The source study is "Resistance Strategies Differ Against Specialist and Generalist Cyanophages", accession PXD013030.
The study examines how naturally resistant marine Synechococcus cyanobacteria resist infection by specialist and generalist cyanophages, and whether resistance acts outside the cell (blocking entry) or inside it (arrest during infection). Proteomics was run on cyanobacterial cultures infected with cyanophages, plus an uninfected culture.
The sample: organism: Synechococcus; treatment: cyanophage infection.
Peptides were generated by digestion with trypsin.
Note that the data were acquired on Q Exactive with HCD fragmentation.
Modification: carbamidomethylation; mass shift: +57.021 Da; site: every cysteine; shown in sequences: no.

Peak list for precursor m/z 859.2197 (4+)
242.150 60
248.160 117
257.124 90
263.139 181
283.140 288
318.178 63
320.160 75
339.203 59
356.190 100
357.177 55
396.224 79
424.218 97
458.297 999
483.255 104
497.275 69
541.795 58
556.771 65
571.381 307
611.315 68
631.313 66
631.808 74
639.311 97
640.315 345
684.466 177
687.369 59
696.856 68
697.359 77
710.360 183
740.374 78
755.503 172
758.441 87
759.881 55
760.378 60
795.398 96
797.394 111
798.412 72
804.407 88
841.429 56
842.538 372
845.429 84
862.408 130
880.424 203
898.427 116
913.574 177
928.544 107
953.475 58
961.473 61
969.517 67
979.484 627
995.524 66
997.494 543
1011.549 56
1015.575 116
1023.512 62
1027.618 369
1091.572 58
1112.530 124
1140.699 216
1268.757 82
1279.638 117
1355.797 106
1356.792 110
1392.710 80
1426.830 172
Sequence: SVDSHLASTVPNALSGAVSTIASQLNASAILPLTK
Confidence: high
Other contenders: none close
PTMs: none
Error: +1.0 ppm
Explained intensity: 76%
Bonds covered: 19 of 34
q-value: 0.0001
Measured neutral mass: 3432.850 Da
Order taken from the database: S1-L6, A7-T9, P11-A13, G16-A17, V18-I21, P32-L33, T34-K35
Fragment annotation: int QL 242.150, y(2) 248.160, int PNA 283.140, b(6)++ 320.160, int PNAL 396.224, y(4) 458.297, int PNALS 483.255, y(5) 571.381, a(6) 611.315, b(13)-H2O++ 631.313, b(13)-NH3++ 631.808, b(6) 639.311, b(13)++ 640.315, y(6) 684.466, b(14)++ 696.856, b(14)++ iso1 697.359, b(15)++ 740.374, y(7) 755.503, b(16)-H2O++ 759.881, b(16)-NH3++ 760.378, b(17)-H2O++ 795.398, b(17)++ 804.407, y(8) 842.538, b(18)-NH3++ 845.429, b(9)-H2O 880.424, b(9) 898.427, y(9) 913.574, b(10)-H2O 979.484, b(21)-H2O++ 995.524, b(10) 997.494, y(10) 1027.618, y(11) 1140.699, y(12) 1268.757, b(13) 1279.638, y(13) 1355.797, y(13) iso1 1356.792, b(14) 1392.710, y(14) 1426.830
Looks chimeric with: ANAVPIQLPIGAEGDLSGIIDLVGNK, 3+, precursor 858.81. Ions: b(3) 257.124, y(3) 318.178, y(7) 758.441, y(9) 928.544, y(10) 1015.575